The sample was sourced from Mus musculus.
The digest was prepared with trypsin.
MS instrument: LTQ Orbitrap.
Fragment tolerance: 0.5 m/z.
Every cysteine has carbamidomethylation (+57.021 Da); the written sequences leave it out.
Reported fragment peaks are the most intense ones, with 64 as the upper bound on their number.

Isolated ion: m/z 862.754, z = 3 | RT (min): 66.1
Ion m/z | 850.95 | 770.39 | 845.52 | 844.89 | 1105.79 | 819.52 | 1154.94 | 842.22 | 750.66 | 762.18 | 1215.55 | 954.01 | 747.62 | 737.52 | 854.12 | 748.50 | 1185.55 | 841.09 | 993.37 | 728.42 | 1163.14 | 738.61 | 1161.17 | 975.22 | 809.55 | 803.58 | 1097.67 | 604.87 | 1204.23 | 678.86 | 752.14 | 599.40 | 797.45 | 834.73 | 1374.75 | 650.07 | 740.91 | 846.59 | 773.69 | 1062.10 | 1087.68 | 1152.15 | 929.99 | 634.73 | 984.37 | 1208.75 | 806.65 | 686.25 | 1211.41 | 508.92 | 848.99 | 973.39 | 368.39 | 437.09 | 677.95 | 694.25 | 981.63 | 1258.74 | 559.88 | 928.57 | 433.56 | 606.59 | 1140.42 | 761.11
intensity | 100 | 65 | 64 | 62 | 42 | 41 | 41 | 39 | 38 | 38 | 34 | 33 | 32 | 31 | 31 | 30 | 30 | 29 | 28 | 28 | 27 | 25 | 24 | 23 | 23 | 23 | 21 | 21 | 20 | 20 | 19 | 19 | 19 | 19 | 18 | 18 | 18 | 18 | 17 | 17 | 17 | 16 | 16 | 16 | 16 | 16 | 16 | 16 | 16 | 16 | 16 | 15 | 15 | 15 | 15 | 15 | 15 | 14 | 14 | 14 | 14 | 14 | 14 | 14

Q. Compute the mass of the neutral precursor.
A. Take the m/z, subtract 1.00728, multiply what remains by 3, and you get 2585.240 Da.

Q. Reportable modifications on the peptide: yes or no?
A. Yes. Modification list: a heavy SILAC label on K22.

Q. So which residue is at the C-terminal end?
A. Lysine (K).

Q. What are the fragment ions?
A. 981.63 -> y8; 559.88 -> y9^2+ +H; 1215.55 -> y10 +P; 750.66 -> y13^2+ +GNL; 929.99 -> y16^2+ +LFV; 1105.79 -> y19^2+ +SHQ; 728.42 -> b6; 1258.74 -> b11; 686.25 -> b12^2+ +L; 803.58 -> b14^2+ +PH; 975.22 -> b17^2+ +DID; 1161.17 -> b20^2+ +ENE; 1152.15 -> b20-18^2+; 1208.75 -> b21-18^2+; 1087.68 -> b9 or b19-18^2+

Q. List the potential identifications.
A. YPDSHQLFVGNLPHDIDENELK[+6.0201] - 99%

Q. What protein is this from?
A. Ras GTPase-activating protein-binding protein 2 (G3bp2, P97379), residues 327 to 348.

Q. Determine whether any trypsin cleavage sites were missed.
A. No missed sites.

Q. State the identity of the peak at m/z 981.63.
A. The signal at m/z 981.63 corresponds to y8, namely the last 8 residues (DIDENELK), charge 1+.

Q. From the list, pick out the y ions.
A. y8, y9, y10, y13, y16 and y19.